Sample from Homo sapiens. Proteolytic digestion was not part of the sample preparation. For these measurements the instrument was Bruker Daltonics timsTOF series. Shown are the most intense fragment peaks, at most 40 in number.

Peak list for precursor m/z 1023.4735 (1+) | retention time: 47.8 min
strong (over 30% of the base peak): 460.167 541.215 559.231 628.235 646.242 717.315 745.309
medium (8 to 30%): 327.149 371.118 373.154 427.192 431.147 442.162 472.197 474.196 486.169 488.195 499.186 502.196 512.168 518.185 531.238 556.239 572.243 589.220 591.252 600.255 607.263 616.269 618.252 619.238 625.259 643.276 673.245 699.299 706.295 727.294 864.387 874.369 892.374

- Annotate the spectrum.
  b(4)	502.196
b(5) +S	589.220
b(6) +G	646.242
b(7) +V	745.309
b(8) +F	892.374
b(6)-H2O	628.235
b(7)-H2O	727.294
b(8)-H2O	874.369
a(4)	474.196
a(6)	618.252
a(7)	717.315
a(8)	864.387
int. WDE	431.147
int. WDES	518.185

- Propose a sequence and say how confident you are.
  AWDESGVFI (99%)

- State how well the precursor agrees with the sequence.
  The expected m/z is 1023.4782, making the error -4.6 ppm.

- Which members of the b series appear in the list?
  b4, b5, b6, b7 and b8.

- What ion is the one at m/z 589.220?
  What appears at m/z 589.220 is b(5), namely the first 5 residues (AWDES), charge 1+.